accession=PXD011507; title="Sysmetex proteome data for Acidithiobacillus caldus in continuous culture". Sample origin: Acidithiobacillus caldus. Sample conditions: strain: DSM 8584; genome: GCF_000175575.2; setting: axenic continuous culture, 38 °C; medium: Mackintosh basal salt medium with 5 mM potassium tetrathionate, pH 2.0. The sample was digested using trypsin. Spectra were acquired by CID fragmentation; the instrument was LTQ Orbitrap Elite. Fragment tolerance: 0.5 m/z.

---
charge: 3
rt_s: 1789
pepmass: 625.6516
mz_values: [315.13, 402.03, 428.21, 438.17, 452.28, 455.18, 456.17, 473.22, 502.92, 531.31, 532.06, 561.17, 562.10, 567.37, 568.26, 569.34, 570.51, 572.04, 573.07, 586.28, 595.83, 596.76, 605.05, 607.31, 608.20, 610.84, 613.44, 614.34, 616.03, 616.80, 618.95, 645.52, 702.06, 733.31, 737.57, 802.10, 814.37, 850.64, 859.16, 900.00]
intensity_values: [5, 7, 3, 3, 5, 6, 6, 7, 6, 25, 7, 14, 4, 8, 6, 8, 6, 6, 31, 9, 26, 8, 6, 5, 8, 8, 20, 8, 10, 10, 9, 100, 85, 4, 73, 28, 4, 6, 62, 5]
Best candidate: SANEAIVEGTTNRGQTAR
Certainty: firm, 99%
Modified residues: none
Mass error: +4.7 ppm
Explained intensity: 72%
Backbone bonds with an ion: 8 of 17
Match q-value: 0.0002
Order not shown by the fragments: S1-A2, N3-E4, T11-R18
Peak labels:
402.03 b4
452.28 y8++
455.18 b5-H2O
473.22 b5
502.92 y9++
531.31 y10++
573.07 y16+++
586.28 b6
595.83 y11++
645.52 y12++
702.06 y13++
737.57 y14++
802.10 y15++ or y7
814.37 b8
859.16 y16++